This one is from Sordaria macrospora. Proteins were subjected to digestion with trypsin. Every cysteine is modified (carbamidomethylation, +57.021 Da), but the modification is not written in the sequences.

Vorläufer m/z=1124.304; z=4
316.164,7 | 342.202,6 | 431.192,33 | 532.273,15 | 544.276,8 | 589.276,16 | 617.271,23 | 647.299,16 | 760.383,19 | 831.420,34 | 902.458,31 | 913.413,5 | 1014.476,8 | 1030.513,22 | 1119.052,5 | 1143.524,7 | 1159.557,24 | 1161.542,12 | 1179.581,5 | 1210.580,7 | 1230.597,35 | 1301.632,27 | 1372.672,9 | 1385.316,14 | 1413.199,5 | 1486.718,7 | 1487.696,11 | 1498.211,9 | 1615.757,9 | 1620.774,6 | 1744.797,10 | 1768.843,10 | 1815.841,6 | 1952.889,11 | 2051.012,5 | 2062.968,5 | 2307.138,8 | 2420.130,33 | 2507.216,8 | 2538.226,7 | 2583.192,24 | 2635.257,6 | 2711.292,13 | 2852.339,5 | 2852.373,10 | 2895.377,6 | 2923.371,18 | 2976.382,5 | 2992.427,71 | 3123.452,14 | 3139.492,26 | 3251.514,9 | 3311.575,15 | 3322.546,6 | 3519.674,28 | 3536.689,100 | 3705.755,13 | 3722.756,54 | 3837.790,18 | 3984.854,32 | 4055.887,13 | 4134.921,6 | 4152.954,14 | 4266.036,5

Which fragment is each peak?
532.273 -> y(4) | 647.299 -> y(5) | 760.383 -> y(6) | 831.420 -> y(7) | 902.458 -> y(8) | 1030.513 -> y(9) | 1159.557 -> y(10) | 1230.597 -> y(11) | 1301.632 -> y(12) | 1372.672 -> y(13) | 1486.718 -> y(14) | 1615.757 -> y(15) | 1744.797 -> y(16) | 1815.841 -> y(17) | 1952.889 -> y(18) | 2420.130 -> y(22) | 1210.580 -> y(22)^2 | 2583.192 -> y(23) | 2711.292 -> y(24) | 2895.377 -> y(26) | 2992.427 -> y(27) | 3139.492 -> y(28) | 1620.774 -> y(29)^2 | 3311.575 -> y(30) | 3536.689 -> y(32) | 1768.843 -> y(32)^2 | 1179.581 -> y(32)^3 | 3722.756 -> y(33) | 3837.790 -> y(34) | 3984.854 -> y(35) | 4055.887 -> y(36) | 4152.954 -> y(37) | 4266.036 -> y(38) | 342.202 -> b(3) | 2062.968 -> y(19)-18 | 3519.674 -> y(32)-17 | 3705.755 -> y(33)-17 | 316.164 -> PAF internal | 431.192 -> PAFD internal | 617.271 -> PAFDW internal

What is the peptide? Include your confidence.
#1 LDIPAFDWPQATFPALKYPLEQHAEENAAAEQAALDEVER | 99%

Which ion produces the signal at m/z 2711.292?
m/z 2711.292 is y(24): the last 24 residues (KYPLEQHAEENAAAEQAALDEVER), charge 1+.